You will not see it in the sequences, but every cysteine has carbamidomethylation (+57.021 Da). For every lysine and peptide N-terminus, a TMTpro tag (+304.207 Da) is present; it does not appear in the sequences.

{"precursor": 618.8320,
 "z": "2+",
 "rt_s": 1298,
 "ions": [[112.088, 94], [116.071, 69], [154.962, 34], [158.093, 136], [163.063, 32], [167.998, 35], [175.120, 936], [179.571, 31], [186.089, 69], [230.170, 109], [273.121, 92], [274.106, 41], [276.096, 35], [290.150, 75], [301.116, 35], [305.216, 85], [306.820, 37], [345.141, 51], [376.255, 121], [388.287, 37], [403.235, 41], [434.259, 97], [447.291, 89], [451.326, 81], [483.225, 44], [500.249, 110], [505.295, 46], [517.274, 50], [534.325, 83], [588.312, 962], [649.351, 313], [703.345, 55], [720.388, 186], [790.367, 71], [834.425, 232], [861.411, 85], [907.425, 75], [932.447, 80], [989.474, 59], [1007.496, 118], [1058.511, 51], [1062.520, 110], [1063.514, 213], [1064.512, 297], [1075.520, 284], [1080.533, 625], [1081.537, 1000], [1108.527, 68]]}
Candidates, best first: {"AASDANLDR": "99%"}
Mods: only the fixed ones; Chemical formula: C44[13C]7H86N14[15N]2O19; Calculated mass: 1235.6431 Da; Intensity explained: 52%; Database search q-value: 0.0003
Ions assigned:
- y1, 175.12
- y2, 290.15
- y3, 403.24
- y4, 517.27
- y5, 588.31
- y6, 703.35
- y7, 790.37
- y8, 861.41
- b1, 376.26
- b2, 447.29
- b3, 534.33
- b4, 649.35
- b5, 720.39
- b6, 834.43
- y1-NH3, 158.09
- y2-NH3, 273.12
- y4-NH3, 500.25
- internal AN, 186.09
- internal ASD, 274.11
- internal DAN, 301.12
- internal ASDA, 345.14
- imm(R-NH3), 112.09
- tag ion, 305.22

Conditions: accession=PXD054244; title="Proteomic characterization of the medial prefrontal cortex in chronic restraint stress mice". Taxonomy: Mus musculus. Sample conditions: material: medial prefrontal cortex. The sample was digested using trypsin. What were the spectra measured on? Orbitrap Fusion Lumos.